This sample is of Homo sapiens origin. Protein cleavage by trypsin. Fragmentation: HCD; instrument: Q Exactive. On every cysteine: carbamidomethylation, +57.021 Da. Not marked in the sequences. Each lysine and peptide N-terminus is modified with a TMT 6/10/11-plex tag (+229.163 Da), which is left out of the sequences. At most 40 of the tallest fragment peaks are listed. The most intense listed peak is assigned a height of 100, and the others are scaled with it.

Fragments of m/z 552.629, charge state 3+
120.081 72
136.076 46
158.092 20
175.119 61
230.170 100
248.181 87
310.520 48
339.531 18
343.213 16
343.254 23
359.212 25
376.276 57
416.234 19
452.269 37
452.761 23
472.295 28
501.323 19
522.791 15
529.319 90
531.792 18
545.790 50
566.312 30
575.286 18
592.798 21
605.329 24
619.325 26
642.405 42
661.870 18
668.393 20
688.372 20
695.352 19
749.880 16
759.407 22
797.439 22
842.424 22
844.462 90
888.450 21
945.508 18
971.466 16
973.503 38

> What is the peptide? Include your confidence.
LEGREFEFLMR, 0.99

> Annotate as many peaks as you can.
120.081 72 immonium F
136.076 46 unassigned
158.092 20 y1-NH3
175.119 61 y1
230.170 100 intact tag
248.181 87 unassigned
310.520 48 unassigned
339.531 18 unassigned
343.213 16 b4^2+
343.254 23 b1
359.212 25 unassigned
376.276 57 unassigned
416.234 19 unassigned
452.269 37 unassigned
452.761 23 unassigned
472.295 28 b2
501.323 19 a3
522.791 15 unassigned
529.319 90 b3
531.792 18 unassigned
545.790 50 b7^2+
566.312 30 y4
575.286 18 unassigned
592.798 21 y9^2+
605.329 24 unassigned
619.325 26 b8^2+
642.405 42 unassigned
661.870 18 unassigned
668.393 20 b4-NH3
688.372 20 unassigned
695.352 19 y5
749.880 16 unassigned
759.407 22 unassigned
797.439 22 b5-NH3
842.424 22 y6
844.462 90 unassigned
888.450 21 unassigned
945.508 18 unassigned
971.466 16 y7
973.503 38 unassigned

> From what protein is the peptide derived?
Forkhead box protein K1 (FOXK1, P85037), residues 109 to 119.

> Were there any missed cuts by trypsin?
The missed-cleavage count is 1, with no cut after R4.

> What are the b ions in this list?
b1, b2, b3, b4, b7 and b8.

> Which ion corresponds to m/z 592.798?
m/z 592.798 is y9^2+: the last 9 residues (GREFEFLMR), charge 2+.